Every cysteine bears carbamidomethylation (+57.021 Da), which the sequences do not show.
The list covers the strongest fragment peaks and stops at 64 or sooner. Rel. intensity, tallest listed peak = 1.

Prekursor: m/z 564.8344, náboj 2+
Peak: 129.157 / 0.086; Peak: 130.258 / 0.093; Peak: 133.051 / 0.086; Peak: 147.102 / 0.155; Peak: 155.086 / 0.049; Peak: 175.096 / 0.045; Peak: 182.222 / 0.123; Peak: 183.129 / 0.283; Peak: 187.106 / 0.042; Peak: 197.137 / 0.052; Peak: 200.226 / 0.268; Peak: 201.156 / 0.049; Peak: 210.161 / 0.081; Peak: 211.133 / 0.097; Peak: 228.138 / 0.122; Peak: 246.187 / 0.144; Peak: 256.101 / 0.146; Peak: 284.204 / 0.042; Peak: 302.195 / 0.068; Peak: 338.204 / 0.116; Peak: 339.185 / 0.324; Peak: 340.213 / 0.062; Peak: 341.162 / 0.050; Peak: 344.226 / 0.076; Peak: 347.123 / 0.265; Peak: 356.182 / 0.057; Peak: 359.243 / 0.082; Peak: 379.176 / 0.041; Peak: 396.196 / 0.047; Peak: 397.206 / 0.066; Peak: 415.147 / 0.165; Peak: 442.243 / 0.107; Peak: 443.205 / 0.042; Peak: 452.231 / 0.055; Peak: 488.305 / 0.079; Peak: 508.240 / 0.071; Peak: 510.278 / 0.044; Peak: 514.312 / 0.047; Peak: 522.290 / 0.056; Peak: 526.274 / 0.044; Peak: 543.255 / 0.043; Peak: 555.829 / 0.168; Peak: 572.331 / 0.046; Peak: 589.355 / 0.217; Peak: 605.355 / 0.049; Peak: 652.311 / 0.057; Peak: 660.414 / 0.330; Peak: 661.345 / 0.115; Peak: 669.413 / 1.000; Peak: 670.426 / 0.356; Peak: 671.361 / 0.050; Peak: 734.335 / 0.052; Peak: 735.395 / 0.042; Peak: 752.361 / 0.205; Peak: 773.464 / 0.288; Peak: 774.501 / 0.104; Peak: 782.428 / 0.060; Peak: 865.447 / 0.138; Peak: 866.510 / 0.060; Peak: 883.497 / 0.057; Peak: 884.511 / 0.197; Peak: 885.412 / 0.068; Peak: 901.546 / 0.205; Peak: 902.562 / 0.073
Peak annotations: y(2)+ +VK (246.187); y(4)+ +EL (488.305); y(5)+ +T (589.355); y(6)+ +A (660.414); y(7)+ +L (773.464); y(8)+ +Q (901.546); b(2)+ +QV (228.138); b(3)+ +Q (356.182); b(8)+ (883.497); y(5)-NH3+ (572.331); y(8)-NH3+ (884.511); b(5)-H2O+ (522.290); b(8)-H2O+ (865.447); parent-H2O++ (555.829); y(8)+ isotope (902.562)
Best hit: QVQLATELVK (99%)
Modifications: none | Calculated mass: 1127.6550 Da | Precursor error: -0.7 ppm | Share of listed intensity explained: 28% | Bonds covered: 6 of 9 | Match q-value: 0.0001 | Protein match: DUF561 domain-containing protein (Tery_4571, Q10W27) | Residues: 136-145 | Residues the ladder does not order: Q1-V2, E7-L8, V9-K10

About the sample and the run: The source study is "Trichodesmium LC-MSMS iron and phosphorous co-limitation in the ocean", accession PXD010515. Sample: Trichodesmium erythraeum IMS101. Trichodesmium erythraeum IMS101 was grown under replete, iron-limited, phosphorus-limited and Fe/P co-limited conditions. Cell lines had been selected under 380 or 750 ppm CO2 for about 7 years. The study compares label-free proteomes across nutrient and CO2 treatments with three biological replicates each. For digestion, trypsin was used. The measurements were made on Orbitrap Fusion.